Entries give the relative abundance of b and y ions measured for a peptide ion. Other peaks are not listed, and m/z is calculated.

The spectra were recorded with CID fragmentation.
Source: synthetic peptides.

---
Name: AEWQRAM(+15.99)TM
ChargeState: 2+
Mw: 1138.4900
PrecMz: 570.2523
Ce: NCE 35
masses: [201.087, 251.106, 313.143, 387.166, 398.141, 445.203, 469.179, 470.212, 495.727, 515.225, 534.734, 625.280, 671.326, 742.363, 753.338, 889.398, 939.418, 990.446]
heights: [56, 250, 42, 97, 83, 83, 97, 1000, 333, 69, 56, 236, 181, 167, 139, 514, 194, 69]
label: ["b2", "y2", "y5²⁺", "b3", "y3", "b7²⁺", "y4", "y7²⁺", "b8²⁺", "b4", "y8²⁺", "y5", "b5", "b6", "y6", "b7", "y7", "b8"]

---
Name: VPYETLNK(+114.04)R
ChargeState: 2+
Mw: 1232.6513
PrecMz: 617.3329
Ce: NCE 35
masses: [197.128, 360.192, 417.257, 489.234, 519.272, 531.300, 567.799, 590.282, 644.384, 703.366, 745.432, 874.474, 1037.537, 1059.547, 1134.590]
heights: [20, 30, 30, 60, 120, 120, 1000, 40, 100, 20, 230, 140, 170, 20, 20]
label: ["b2", "b3", "y2", "b4", "y7²⁺", "y3", "y8²⁺", "b5", "y4", "b6", "y5", "y6", "y7", "b8", "y8"]

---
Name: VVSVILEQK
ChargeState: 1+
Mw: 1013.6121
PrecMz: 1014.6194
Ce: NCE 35
masses: [286.176, 385.245, 404.214, 498.329, 517.298, 611.413, 630.382, 729.451, 740.455, 816.483, 868.514, 915.551]
heights: [10, 130, 210, 320, 1000, 250, 760, 350, 380, 940, 310, 60]
label: ["b3", "b4", "y3", "b5", "y4", "b6", "y5", "y6", "b7", "y7", "b8", "y8"]

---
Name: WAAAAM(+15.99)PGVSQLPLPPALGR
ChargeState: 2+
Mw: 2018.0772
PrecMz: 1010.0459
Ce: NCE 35
masses: [329.161, 345.224, 400.198, 416.262, 471.235, 513.314, 574.843, 610.367, 618.270, 701.414, 723.451, 772.345, 774.932, 810.451, 820.504, 845.969, 871.413, 881.488, 917.006, 933.588, 958.445, 1061.647, 1086.504, 1148.679, 1199.588, 1247.747, 1296.641, 1304.769, 1401.821, 1409.725, 1506.777, 1548.857, 1619.894, 1674.867, 1787.951, 1844.973]
heights: [20, 20, 20, 20, 30, 50, 20, 1000, 210, 100, 60, 20, 100, 40, 660, 50, 180, 130, 20, 160, 40, 60, 90, 360, 380, 30, 10, 40, 980, 540, 10, 90, 30, 20, 60, 40]
label: ["b3", "y3", "b4", "y4", "b5", "y5", "y11²⁺", "y6", "b6", "y14²⁺", "y7", "b8", "y15²⁺", "y16²⁺", "y8", "y17²⁺", "b9", "y18²⁺", "y19²⁺", "y9", "b10", "y10", "b11", "y11", "b12", "y12", "b13", "y13", "y14", "b14", "b15", "y15", "y16", "b17", "b18", "b19"]

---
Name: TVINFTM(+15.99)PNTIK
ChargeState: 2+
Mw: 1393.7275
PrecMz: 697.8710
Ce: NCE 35
masses: [201.123, 260.197, 314.207, 360.191, 361.245, 410.715, 428.250, 475.287, 484.250, 541.271, 572.340, 575.319, 597.813, 647.347, 676.366, 719.376, 820.423, 823.402, 967.492, 1034.498, 1081.535, 1135.545, 1194.619, 1248.629]
heights: [30, 50, 70, 10, 40, 40, 100, 20, 30, 70, 820, 170, 1000, 20, 210, 260, 460, 310, 240, 30, 480, 90, 170, 160]
label: ["b2", "y2", "b3", "y6²⁺", "y3", "y7²⁺", "b4", "y4", "y8²⁺", "y9²⁺", "y5", "b5", "y10²⁺", "y11²⁺", "b6", "y6", "y7", "b7", "y8", "b9", "y9", "b10", "y10", "b11"]

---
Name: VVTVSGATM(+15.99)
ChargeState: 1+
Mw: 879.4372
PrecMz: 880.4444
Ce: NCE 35
masses: [267.101, 338.138, 395.159, 399.260, 482.192, 486.292, 543.314, 581.260, 614.351, 682.308, 715.398, 781.376]
heights: [77, 15, 154, 31, 938, 77, 108, 508, 708, 908, 1000, 62]
label: ["y2", "y3", "y4", "b4", "y5", "b5", "b6", "y6", "b7", "y7", "b8", "y8"]

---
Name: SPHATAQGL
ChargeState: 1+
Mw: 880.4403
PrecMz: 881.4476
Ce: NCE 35
masses: [393.188, 489.267, 494.236, 560.304, 565.273, 693.331, 697.363, 750.353]
heights: [20, 20, 20, 30, 50, 110, 1000, 50]
label: ["b4", "y5", "b5", "y6", "b6", "b7", "y7", "b8"]

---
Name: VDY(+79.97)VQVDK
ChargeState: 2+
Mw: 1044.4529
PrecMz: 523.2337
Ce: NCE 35
masses: [215.103, 245.137, 262.140, 361.208, 458.132, 473.700, 489.267, 557.201, 588.335, 685.259, 784.328, 831.365, 899.355, 946.392]
heights: [190, 20, 210, 270, 390, 250, 290, 140, 350, 170, 120, 1000, 110, 600]
label: ["b2", "y4²⁺", "y2", "y3", "b3", "y7²⁺", "y4", "b4", "y5", "b5", "b6", "y6", "b7", "y7"]

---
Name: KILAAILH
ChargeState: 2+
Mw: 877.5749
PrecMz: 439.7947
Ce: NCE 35
masses: [156.077, 227.145, 242.186, 269.161, 355.270, 362.260, 375.747, 382.245, 426.307, 453.282, 497.345, 524.319, 610.429, 637.403, 723.513, 750.487]
heights: [330, 10, 110, 140, 80, 20, 30, 160, 70, 110, 60, 240, 110, 1000, 450, 700]
label: ["y1", "y4²⁺", "b2", "y2", "b3", "b7²⁺", "y7²⁺", "y3", "b4", "y4", "b5", "y5", "b6", "y6", "b7", "y7"]